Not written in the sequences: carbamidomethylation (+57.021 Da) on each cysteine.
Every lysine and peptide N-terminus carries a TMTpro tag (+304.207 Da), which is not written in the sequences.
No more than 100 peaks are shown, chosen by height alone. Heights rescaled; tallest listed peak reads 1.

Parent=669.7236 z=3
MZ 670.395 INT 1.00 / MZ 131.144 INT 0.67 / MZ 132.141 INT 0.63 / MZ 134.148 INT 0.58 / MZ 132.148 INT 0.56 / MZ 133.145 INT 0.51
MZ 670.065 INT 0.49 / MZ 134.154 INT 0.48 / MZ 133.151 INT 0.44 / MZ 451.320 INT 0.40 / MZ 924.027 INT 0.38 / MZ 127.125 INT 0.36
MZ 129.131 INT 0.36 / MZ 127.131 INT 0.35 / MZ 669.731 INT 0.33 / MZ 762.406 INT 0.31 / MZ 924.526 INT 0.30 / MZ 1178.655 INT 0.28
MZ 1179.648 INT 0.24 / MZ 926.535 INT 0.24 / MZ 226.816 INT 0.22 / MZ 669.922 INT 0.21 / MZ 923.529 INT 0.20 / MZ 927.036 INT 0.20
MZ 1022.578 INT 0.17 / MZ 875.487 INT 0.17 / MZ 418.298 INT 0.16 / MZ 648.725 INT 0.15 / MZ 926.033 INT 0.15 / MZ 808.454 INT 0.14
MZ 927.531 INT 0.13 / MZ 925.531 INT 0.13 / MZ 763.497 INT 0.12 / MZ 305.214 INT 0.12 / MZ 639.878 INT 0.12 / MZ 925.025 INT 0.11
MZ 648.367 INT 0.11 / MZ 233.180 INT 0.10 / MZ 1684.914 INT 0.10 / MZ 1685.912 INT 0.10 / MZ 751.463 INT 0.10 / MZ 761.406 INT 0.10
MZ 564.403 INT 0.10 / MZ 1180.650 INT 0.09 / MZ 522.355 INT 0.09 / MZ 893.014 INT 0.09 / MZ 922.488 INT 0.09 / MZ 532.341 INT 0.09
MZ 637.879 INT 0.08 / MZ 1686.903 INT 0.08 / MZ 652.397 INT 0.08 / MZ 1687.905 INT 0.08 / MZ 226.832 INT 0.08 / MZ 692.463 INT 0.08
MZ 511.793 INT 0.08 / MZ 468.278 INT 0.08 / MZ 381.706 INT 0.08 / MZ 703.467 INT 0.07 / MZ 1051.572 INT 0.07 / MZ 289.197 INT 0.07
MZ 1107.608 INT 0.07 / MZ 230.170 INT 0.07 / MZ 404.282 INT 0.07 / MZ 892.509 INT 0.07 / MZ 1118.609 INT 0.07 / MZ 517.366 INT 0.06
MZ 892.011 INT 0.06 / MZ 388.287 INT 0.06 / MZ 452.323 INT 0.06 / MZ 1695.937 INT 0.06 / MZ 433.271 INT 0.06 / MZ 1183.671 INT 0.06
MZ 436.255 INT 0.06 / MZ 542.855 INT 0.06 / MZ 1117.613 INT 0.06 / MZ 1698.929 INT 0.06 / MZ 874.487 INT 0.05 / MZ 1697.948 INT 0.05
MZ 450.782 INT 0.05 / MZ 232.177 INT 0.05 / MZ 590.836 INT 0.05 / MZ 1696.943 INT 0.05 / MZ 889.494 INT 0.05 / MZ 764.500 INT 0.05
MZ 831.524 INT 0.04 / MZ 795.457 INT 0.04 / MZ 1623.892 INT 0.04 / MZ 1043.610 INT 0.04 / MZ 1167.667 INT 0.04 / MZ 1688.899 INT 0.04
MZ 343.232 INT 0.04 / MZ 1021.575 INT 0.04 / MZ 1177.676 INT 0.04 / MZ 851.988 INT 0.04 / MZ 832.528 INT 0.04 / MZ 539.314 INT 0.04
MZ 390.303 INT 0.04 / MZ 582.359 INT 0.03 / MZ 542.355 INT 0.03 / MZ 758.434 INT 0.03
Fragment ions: 127.125 [reporter], 127.131 [reporter], 129.131 [reporter], 131.144 [reporter], 132.141 [reporter], 132.148 [reporter], 133.145 [reporter], 133.151 [reporter], 134.148 [reporter], 134.154 [reporter], 305.214 [cleaved tag], 404.282 [b(1)], 450.782 [y(5)(2+)], 451.320 [y(1)], 452.323 [y(1) isotope], 517.366 [b(2)], 564.403 [y(2)], 692.463 [y(3)], 703.467 [b(4)], 763.497 [y(4)], 764.500 [y(4) isotope], 831.524 [b(5)], 832.528 [b(5) isotope], 1043.610 [b(7)-CH4SO], 1107.608 [b(7)]
Suggested sequence: VISVQEM[Oxidation]HAQIK 99%
Modified residues: oxidation on M7; Bond coverage: 9 of 11; Stretches of unproven order: S3-V4, E6-M7
Probably mixed in: GASQNIIPSSTGAAK, charge 3, m/z 670.72; its peaks: 433.271 [b(2)], 522.355 [y(2)], 648.367 [b(4)], 751.463 [y(5)], 762.406 [b(5)], 875.487 [b(6)], 925.531 [y(7)], 1022.578 [y(8)]

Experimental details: The proteins had been digested by trypsin. What were the spectra measured on? Orbitrap Fusion Lumos.